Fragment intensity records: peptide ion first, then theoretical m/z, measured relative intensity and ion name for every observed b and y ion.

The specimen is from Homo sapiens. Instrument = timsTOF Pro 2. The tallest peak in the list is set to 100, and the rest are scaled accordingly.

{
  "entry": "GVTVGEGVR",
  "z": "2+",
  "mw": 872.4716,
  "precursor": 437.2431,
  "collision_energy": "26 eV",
  "Mz": [258.145,331.209,460.251,517.273,543.277,616.341,699.367,717.389],
  "i": [10.6,13.9,19.5,95.6,11.0,55.8,16.8,100.0],
  "ion": ["b3","y3","y4","y5","b6","y6","b8","y7"]
}

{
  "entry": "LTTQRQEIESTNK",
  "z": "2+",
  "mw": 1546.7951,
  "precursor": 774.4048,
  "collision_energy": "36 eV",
  "Mz": [261.156,362.203,449.235,578.278,691.362,728.405,857.448,970.532,1099.574,1104.564,1186.606,1287.654,1401.697],
  "i": [64.7,58.8,43.1,66.7,42.2,55.9,40.2,73.5,100.0,19.6,69.6,56.9,43.1],
  "ion": ["y2","y3","y4","y5","y6","b6","b7","b8","b9","y9","b10","b11","b12"]
}

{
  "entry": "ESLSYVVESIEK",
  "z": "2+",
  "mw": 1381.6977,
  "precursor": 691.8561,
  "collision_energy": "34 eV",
  "Mz": [217.082,276.155,330.166,389.239,417.198,476.271,580.261,605.314,679.330,704.383,778.398,803.451,907.441,966.514,1053.546,1107.557,1166.630,1253.662],
  "i": [16.3,18.5,25.5,18.5,52.3,20.6,8.3,42.2,16.6,95.7,10.5,100.0,14.8,44.9,42.8,11.7,12.3,8.6],
  "ion": ["b2","y2","b3","y3","b4","y4","b5","y5","b6","y6","b7","y7","b8","y8","y9","b10","y10","y11"]
}

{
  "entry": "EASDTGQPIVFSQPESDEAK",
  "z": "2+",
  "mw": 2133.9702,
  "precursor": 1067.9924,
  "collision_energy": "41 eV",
  "Mz": [403.146,504.194,549.251,561.215,678.294,689.274,775.347,786.326,899.411,903.405,990.437,998.479,1137.506,1145.547,1232.579,1236.574,1360.638,1446.711,1631.791],
  "i": [53.3,68.6,54.3,68.6,56.2,100.0,24.8,38.1,61.9,50.5,11.4,82.9,60.9,39.0,30.5,10.5,77.1,22.9,9.5],
  "ion": ["b4","b5","y5","b6","y6","b7","y7","b8","b9","y8","y9","b10","y10","b11","b12","y11","b13","y13","y15"]
}